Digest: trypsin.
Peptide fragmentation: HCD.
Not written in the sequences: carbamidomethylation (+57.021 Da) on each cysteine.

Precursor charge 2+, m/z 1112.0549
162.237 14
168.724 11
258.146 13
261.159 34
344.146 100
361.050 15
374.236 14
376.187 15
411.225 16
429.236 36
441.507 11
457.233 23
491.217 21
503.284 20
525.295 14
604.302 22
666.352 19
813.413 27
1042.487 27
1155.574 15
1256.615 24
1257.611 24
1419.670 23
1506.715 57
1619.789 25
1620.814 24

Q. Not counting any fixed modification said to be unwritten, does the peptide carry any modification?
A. Nope.

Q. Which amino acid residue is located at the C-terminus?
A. Lysine (K).

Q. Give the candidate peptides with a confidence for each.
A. LDDIFLSYTLNDFYNLEK
Estimated confidence: almost certain

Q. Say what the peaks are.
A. y4 (503.284) | y5 (666.352) | y6 (813.413) | y8 (1042.487) | y9 (1155.574) | y10 (1256.615) | y11 (1419.670) | y12 (1506.715) | y13 (1619.789) | b3 (344.146) | b4 (457.233) | b5 (604.302) | y2-H2O (258.146) | a4 (429.236) | int(IF) (261.159) | int(DIF) (376.187) | int(DDIF) (491.217) | y10 M+1 (1257.611)

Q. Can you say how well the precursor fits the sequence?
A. The calculated m/z equals 1112.0464; accordingly, the error equals +7.6 ppm.

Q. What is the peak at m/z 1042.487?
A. mz=1042.487; ion=y8; description=the last 8 residues (NDFYNLEK), charge 1+

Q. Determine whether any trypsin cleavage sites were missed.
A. Zero.

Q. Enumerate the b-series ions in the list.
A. b3, b4 and b5.